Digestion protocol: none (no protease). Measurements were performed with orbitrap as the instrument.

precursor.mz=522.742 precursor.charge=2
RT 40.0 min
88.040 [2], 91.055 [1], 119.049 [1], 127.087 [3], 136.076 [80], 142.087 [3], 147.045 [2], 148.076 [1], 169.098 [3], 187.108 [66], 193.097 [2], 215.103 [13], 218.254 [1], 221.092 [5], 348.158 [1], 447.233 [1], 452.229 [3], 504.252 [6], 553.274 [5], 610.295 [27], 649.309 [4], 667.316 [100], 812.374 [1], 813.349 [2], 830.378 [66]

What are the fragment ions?
452.229,y3+
553.274,y4+
610.295,y5+
667.316,y6+
830.378,y7+
215.103,b2+
649.309,y6-H2O+
812.374,y7-H2O+
813.349,y7-NH3+
88.040,a1+
187.108,a2+
193.097,internal YG-CO
221.092,internal YG
136.076,imm Y

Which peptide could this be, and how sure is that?
1. DVYGGTNRY | 0.99

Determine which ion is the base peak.
The ion at m/z 667.316 is y6+, corresponding to the last 6 residues (GGTNRY), charge 1+.

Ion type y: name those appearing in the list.
y3, y4, y5, y6 and y7.

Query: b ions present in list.
b2.